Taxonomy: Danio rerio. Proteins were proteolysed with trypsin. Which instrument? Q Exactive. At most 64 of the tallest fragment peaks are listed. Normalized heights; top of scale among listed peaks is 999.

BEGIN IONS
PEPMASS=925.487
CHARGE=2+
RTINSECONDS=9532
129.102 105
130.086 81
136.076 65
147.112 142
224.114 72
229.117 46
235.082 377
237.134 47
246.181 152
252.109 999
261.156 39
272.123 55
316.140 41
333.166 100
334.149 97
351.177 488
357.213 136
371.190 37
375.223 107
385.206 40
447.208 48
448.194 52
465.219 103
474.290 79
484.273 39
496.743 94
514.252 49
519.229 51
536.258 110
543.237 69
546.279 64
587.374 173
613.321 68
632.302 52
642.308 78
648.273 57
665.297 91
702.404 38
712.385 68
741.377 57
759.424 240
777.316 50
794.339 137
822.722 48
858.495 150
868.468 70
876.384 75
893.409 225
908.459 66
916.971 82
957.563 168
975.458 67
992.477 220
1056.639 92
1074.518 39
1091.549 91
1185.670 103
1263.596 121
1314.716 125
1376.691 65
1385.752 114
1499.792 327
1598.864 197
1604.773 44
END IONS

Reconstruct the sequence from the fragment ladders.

From precursor m/z 925.487 and charge 2+, the neutral mass comes to 1848.959 Da.

Stepping through the y ions from the C-terminus, beginning from water plus a proton (19.018):
y1 147.112: +128.094 = K
y2 246.181: +99.069 = V
y3 375.223: +129.042 = E
y4 474.290: +99.067 = V
y5 587.374: +113.084 = L/I
y6 702.404: +115.030 = D
y7 759.424: +57.020 = G
y8 858.495: +99.071 = V
y9 957.563: +99.068 = V
y10 1056.639: +99.076 = V
y11 1185.670: +129.031 = E
y12 1314.716: +129.046 = E
y13 1385.752: +71.036 = A
y14 1499.792: +114.040 = N
y15 1598.864: +99.072 = V
From: last y ion; to: whole peptide (MH+); difference: 251.10 = perhaps H + N (order unknown)

b series, N-terminal residue first, counted from a proton (1.007):
b2 252.109: +251.102 = perhaps H + N (order unknown)
b3 351.177: +99.068 = V
b4 465.219: +114.042 = N
b5 536.258: +71.039 = A
b6 665.297: +129.039 = E
b7 794.339: +129.042 = E
b8 893.409: +99.070 = V
b9 992.477: +99.068 = V
b10 1091.549: +99.072 = V
b12 1263.596: +172.047 = perhaps D + G (order unknown)
b13 1376.691: +113.095 = L/I

What the steps support is {251.102}VNAEEVVVGDLVEVK; they leave the rest open. Each L may be isoleucine.

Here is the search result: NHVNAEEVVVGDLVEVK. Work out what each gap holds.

251.102 = NH (calculated 251.102)
The whole peptide comes to 1848.958 Da, against 1848.959 measured.

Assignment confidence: confident
Ion assignments:
147.112 → y1+
246.181 → y2+
375.223 → y3+
474.290 → y4+
587.374 → y5+
702.404 → y6+
759.424 → y7+
858.495 → y8+
957.563 → y9+
1056.639 → y10+
1185.670 → y11+
1314.716 → y12+
1385.752 → y13+
1499.792 → y14+
1598.864 → y15+
868.468 → y16++
252.109 → b2+
351.177 → b3+
465.219 → b4+
536.258 → b5+
665.297 → b6+
794.339 → b7+
893.409 → b8+
447.208 → b8++
992.477 → b9+
496.743 → b9++
1091.549 → b10+
546.279 → b10++
1263.596 → b12+
632.302 → b12++
1376.691 → b13+
1604.773 → b15+
129.102 → y1-H2O+
130.086 → y1-NH3+
357.213 → y3-H2O+
235.082 → b2-NH3+
333.166 → b3-H2O+
334.149 → b3-NH3+
448.194 → b4-NH3+
519.229 → b5-NH3+
648.273 → b6-NH3+
777.316 → b7-NH3+
876.384 → b8-NH3+
975.458 → b9-NH3+
1074.518 → b10-NH3+
224.114 → a2+
916.971 → p-NH3++
229.117 → internal-EV
237.134 → internal-HV
272.123 → internal-VGD
371.190 → internal-VVGD
385.206 → internal-VGDL